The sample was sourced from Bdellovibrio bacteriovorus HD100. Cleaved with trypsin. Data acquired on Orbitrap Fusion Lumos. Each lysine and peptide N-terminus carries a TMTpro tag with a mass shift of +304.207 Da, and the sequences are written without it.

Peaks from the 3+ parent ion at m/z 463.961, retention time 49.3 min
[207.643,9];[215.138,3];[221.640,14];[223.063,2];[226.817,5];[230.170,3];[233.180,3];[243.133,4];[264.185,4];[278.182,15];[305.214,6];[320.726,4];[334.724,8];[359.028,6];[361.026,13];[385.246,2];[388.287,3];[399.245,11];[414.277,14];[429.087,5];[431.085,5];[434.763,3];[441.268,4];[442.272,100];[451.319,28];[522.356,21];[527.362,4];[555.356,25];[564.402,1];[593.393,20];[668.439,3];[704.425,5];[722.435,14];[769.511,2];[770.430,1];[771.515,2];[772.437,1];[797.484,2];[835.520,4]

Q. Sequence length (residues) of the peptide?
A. 7 residues in total.

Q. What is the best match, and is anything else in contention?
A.
1. HILEAAK	confident, 99%

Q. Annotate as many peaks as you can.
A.
ion	m/z
internal LE-CO	215.138
b1^2	221.640
internal LE	243.133
b2^2	278.182
intact tag	305.214
b3^2	334.724
b4^2	399.245
a1	414.277
b5^2	434.763
b1	442.272
y1	451.319
y2	522.356
a2	527.362
b2	555.356
y3	593.393
b3	668.439
y4-H2O	704.425
y4	722.435
b4	797.484
y5	835.520